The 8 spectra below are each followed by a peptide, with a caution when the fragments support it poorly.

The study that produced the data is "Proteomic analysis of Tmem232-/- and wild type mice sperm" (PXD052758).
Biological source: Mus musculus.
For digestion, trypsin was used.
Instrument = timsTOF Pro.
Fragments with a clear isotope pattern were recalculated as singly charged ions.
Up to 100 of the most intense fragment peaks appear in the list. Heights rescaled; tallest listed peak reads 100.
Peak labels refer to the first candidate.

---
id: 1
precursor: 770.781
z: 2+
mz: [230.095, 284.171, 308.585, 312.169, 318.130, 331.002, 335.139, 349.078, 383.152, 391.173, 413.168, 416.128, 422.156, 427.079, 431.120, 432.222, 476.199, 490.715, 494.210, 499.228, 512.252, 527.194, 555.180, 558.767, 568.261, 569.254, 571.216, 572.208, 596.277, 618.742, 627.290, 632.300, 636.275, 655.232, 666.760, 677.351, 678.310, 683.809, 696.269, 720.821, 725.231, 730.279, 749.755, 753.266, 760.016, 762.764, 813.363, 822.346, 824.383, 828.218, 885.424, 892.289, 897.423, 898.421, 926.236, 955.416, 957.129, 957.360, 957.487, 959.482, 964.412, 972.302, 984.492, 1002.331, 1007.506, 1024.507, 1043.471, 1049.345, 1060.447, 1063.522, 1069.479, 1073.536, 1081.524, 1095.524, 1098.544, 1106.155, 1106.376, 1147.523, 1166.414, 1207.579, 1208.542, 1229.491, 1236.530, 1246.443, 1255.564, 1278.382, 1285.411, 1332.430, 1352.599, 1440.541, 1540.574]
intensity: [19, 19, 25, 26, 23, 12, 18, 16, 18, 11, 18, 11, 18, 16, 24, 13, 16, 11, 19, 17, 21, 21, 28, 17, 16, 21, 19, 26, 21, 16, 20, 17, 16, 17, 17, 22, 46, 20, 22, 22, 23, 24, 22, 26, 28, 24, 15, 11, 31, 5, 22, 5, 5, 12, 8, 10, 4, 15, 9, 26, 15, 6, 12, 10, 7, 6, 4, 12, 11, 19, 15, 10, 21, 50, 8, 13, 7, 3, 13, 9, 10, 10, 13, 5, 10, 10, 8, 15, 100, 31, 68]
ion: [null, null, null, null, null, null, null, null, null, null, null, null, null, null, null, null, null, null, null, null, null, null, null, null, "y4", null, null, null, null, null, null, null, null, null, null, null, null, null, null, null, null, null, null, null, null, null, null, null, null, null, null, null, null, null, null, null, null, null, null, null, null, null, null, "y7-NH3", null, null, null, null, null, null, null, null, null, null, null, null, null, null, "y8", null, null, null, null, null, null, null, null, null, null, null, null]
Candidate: LTC[Carbamidomethyl]M[Oxidation]C[Carbamidomethyl]C[Carbamidomethyl]MFMDR
Probability correct: 0.60
Also possible: nothing close

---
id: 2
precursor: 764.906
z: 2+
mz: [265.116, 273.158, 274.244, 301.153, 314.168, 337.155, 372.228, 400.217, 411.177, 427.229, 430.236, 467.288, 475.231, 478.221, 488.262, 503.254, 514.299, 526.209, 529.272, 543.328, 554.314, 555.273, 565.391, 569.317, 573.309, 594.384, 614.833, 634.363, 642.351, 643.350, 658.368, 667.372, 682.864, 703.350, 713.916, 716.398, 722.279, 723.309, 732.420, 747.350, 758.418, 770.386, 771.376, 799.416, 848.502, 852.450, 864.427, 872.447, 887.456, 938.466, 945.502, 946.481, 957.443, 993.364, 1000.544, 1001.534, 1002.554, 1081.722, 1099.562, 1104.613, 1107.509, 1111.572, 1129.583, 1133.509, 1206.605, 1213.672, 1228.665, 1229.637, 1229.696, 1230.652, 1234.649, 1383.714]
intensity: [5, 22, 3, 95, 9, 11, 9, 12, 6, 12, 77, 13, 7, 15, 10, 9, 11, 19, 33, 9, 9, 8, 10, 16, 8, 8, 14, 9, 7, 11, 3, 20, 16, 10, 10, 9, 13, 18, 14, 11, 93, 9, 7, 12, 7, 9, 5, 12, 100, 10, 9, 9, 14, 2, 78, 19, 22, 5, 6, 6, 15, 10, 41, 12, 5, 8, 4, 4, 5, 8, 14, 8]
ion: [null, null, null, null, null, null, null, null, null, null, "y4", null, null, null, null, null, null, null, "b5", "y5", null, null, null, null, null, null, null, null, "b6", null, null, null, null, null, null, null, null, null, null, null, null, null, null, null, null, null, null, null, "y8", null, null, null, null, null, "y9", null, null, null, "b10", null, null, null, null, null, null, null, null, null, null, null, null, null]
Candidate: TRGVDLQESIPASR
Probability correct: 0.90
Also possible: nothing close

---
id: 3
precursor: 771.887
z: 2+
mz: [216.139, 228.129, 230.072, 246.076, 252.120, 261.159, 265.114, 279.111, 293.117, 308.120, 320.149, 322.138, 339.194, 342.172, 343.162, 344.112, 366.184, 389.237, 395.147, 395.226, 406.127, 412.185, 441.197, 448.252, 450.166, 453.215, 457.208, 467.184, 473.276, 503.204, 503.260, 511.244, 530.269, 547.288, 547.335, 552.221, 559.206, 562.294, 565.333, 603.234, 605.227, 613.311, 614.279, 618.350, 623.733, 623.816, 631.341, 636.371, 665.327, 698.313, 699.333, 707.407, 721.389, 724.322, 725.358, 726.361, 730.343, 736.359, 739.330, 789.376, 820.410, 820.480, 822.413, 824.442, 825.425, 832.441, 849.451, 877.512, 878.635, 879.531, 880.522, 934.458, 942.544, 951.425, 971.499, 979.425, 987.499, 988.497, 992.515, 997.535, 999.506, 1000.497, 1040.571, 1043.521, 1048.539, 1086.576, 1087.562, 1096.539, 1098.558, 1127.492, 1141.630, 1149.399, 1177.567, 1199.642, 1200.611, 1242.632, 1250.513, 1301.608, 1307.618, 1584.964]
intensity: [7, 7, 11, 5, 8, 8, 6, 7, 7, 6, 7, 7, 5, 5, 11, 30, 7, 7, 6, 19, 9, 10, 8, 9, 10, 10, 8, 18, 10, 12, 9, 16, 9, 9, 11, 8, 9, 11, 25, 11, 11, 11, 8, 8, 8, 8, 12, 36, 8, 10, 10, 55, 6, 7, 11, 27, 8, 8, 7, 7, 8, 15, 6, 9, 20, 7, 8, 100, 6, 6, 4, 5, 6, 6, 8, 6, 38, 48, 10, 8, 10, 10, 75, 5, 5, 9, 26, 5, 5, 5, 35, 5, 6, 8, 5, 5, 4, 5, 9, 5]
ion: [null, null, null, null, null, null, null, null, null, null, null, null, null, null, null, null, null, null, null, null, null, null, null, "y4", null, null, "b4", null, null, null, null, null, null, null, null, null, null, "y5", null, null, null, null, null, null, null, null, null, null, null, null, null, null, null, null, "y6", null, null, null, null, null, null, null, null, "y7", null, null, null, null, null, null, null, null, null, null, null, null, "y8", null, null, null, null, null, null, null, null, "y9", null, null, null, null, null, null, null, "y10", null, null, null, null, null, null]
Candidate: NDNLVYVYNLGMK
Probability correct: 0.90
Also possible: nothing close

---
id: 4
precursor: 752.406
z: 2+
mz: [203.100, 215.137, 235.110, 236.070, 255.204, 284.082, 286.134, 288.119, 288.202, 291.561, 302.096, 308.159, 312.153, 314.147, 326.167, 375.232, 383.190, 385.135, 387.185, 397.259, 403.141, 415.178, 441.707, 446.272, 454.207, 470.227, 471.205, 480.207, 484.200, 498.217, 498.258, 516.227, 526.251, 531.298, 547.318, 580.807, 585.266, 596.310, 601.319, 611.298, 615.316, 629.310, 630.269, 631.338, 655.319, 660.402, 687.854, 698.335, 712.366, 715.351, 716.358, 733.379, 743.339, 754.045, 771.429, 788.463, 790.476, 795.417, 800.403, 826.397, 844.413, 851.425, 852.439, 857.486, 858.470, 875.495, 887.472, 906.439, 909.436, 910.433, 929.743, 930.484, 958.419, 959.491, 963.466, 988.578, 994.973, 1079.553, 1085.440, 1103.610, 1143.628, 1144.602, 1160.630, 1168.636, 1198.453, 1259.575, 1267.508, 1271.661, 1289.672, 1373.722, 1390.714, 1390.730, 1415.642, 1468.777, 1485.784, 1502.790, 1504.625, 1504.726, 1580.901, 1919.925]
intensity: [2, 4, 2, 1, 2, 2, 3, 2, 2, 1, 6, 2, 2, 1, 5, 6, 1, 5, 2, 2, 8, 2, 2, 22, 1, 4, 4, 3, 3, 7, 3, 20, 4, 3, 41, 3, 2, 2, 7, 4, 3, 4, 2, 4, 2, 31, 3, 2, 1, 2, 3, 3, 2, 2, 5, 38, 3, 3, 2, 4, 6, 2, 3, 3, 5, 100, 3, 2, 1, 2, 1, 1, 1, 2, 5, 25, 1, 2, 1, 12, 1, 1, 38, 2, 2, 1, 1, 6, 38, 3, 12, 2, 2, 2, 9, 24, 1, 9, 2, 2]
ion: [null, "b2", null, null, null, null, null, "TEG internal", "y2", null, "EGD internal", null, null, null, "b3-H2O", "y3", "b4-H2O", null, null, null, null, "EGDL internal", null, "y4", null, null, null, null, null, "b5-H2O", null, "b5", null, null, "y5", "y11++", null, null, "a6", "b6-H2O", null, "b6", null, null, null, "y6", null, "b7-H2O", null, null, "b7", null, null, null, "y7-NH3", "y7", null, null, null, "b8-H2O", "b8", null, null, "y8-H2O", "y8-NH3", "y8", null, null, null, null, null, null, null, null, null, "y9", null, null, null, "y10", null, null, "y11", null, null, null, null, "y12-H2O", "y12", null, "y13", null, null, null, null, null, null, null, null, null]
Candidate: ITEGDLSQLTASIR
Probability correct: 0.99
Also possible: nothing close

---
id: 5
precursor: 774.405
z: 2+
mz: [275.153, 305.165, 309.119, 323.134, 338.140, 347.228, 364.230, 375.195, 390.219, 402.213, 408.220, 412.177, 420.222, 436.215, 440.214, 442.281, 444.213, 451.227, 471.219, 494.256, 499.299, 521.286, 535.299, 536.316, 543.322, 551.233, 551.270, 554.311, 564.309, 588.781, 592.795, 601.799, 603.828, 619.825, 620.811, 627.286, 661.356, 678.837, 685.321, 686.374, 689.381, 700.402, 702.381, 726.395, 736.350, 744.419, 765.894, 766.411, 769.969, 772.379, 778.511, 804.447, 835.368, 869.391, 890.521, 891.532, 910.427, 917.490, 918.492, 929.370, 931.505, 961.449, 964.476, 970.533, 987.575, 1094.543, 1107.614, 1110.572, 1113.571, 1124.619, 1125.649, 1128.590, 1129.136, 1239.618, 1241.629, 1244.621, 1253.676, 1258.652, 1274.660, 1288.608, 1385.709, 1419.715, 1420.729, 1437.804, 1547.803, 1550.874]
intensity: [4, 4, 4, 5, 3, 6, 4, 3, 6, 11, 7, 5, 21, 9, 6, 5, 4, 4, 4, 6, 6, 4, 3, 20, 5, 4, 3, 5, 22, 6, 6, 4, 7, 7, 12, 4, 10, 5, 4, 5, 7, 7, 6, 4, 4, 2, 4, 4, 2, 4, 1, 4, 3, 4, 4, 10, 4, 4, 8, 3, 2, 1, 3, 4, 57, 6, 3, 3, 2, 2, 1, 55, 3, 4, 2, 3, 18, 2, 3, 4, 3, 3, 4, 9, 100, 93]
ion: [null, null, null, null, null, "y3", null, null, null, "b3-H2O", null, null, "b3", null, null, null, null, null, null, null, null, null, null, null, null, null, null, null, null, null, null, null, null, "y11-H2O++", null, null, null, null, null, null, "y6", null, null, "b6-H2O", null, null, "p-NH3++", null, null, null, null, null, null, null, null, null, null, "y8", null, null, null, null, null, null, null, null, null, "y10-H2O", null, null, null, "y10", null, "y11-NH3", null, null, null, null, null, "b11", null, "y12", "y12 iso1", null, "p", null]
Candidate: KYQPNIDVQDSIK
Probability correct: 0.99
Also possible: nothing close

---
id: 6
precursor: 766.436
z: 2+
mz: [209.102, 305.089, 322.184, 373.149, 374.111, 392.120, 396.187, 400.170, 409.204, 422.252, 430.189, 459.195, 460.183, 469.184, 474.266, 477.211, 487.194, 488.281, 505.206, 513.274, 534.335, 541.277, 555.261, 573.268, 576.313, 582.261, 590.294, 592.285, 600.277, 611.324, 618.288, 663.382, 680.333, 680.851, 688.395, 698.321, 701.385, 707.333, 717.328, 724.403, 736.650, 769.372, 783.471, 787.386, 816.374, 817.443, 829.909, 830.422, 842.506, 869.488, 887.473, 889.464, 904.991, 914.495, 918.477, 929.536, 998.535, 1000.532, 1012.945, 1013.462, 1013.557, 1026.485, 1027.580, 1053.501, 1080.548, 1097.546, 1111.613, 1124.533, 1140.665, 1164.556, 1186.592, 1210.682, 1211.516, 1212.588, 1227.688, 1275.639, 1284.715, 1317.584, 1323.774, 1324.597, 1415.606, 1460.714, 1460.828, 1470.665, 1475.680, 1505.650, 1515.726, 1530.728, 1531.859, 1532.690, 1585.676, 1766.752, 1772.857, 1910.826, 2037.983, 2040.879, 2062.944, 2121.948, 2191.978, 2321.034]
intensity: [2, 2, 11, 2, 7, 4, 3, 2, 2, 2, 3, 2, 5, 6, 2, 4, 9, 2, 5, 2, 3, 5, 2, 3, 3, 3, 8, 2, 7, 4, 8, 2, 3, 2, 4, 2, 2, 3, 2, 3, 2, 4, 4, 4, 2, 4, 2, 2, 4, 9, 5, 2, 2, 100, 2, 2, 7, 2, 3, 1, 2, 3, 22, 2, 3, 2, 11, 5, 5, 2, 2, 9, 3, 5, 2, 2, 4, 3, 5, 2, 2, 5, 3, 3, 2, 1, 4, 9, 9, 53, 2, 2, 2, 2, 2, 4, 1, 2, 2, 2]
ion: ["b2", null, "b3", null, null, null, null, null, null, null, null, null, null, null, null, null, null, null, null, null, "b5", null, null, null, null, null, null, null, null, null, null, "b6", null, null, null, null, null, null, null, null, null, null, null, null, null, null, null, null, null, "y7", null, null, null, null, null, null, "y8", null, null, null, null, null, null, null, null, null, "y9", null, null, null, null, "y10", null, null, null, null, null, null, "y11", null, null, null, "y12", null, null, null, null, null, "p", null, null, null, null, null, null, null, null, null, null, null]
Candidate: AHLVIEGTFIYLR
Probability correct: 0.90
Also possible: nothing close

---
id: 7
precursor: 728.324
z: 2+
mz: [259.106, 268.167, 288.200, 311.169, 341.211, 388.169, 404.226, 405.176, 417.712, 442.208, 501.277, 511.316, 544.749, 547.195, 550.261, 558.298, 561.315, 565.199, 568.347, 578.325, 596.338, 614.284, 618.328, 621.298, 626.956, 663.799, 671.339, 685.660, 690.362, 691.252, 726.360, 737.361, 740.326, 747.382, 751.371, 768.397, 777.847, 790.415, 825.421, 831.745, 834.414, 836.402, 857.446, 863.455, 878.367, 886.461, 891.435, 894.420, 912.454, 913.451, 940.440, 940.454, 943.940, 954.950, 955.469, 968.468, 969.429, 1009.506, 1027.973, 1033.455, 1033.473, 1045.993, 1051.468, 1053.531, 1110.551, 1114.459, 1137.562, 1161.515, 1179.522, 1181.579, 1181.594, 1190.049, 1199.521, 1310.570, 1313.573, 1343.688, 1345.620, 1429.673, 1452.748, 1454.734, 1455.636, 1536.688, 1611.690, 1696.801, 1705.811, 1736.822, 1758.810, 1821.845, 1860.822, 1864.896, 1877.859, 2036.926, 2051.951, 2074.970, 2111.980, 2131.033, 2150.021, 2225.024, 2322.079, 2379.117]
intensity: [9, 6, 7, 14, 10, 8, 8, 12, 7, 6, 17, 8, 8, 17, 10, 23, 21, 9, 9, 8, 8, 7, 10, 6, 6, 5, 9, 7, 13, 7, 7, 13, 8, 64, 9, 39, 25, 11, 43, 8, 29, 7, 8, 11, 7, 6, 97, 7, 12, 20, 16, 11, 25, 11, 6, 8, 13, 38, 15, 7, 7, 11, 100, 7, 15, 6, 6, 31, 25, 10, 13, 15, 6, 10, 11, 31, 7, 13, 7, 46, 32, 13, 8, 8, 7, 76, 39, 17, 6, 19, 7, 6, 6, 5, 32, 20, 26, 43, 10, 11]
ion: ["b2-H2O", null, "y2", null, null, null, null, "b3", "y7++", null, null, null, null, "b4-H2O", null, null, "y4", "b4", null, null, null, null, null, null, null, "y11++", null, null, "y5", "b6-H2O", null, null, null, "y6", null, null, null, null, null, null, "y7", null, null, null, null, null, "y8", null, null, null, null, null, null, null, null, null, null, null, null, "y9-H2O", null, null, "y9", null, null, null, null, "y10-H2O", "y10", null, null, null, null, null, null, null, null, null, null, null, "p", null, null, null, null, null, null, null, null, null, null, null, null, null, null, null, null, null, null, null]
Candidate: EFQC[Carbamidomethyl]GSGEC[Carbamidomethyl]ILR
Probability correct: 0.99
Also possible: nothing close

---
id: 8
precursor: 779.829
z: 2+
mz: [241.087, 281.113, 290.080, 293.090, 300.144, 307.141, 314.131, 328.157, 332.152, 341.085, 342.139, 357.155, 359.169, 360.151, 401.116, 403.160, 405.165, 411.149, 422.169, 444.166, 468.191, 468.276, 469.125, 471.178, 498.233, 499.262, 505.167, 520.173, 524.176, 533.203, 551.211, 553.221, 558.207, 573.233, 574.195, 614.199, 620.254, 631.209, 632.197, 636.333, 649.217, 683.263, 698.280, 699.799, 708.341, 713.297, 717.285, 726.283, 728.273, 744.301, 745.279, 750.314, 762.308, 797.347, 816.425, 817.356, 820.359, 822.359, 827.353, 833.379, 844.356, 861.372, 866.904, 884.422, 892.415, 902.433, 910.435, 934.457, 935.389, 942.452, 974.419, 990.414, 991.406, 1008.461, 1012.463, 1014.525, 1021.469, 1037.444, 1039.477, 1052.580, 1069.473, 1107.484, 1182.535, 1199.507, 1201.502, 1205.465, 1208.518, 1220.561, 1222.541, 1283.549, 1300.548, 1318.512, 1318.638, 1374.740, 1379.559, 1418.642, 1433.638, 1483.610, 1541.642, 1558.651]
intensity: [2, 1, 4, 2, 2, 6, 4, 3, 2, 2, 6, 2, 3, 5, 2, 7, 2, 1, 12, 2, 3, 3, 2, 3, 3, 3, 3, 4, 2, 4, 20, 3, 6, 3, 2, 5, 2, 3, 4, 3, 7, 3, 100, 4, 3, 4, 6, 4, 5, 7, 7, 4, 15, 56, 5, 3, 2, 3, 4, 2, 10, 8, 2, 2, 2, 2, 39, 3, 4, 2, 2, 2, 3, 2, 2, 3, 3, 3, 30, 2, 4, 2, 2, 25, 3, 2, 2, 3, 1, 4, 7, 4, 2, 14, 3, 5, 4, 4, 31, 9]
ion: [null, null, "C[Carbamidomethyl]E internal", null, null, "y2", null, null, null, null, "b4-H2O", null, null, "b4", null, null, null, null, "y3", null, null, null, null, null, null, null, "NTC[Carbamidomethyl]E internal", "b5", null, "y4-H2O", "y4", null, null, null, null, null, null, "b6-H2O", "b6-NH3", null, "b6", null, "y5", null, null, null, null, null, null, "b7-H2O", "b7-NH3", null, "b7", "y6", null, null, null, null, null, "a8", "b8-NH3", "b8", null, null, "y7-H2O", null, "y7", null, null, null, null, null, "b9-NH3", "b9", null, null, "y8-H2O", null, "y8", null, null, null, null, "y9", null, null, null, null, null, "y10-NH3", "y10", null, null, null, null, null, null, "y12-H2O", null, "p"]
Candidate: GSNTC[Carbamidomethyl]ELVFEDC[Carbamidomethyl]K
Probability correct: 0.99
Also possible: nothing close